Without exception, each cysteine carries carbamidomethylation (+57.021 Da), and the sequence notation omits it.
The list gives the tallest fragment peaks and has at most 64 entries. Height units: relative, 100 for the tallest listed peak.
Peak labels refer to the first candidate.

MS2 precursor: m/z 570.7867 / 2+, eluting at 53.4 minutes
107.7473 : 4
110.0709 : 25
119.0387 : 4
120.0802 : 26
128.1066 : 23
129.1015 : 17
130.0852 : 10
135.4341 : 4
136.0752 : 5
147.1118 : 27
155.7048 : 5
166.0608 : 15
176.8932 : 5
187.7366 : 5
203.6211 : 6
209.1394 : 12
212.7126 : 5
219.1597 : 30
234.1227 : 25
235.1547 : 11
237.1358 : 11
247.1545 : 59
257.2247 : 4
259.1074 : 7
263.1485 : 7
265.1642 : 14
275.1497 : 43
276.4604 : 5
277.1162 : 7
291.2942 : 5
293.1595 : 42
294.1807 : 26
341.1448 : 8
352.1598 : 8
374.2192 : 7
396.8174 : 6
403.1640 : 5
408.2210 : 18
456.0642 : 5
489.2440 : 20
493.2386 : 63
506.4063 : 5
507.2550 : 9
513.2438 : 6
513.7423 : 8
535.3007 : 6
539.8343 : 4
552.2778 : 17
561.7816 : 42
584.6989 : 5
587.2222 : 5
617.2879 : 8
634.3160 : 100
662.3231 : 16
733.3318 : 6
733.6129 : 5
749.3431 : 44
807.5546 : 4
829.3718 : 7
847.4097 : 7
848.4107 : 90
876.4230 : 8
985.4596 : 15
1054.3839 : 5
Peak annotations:
- y5, 634.3160
- y7, 848.4107
- y8(2+), 493.2386
- y6, 749.3431
- b2-H2O, 275.1497
- b2, 293.1595
- p-H2O(2+), 561.7816
- y1, 147.1118
- y2, 294.1807
- Imm-F, 120.0802
- Imm-H, 110.0709
- a1, 128.1066
- b4-H2O, 489.2440
- y3, 408.2210
- y1-H2O, 129.1015
- y8, 985.4596
- a2, 265.1642
- HV-CO internal, 209.1394
- HV internal, 237.1358
- y1-NH3, 130.0852
- b4, 507.2550
- y5-NH3, 617.2879
- HVD internal, 352.1598
- PEN internal, 341.1448
- b7-H2O, 829.3718
- b3-H2O, 374.2192
Top hit: (ac)-LHVDPENFK
Confidence: almost certain, 99%
PTMs: acetylation on the N-terminus
Chemical formula: C52H77N13O16
Monoisotopic mass: 1139.5611 Da
Cleavages seen: 7 of 8

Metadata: Biological source: Homo sapiens. Proteins were subjected to digestion with trypsin. Dissociation method: HCD.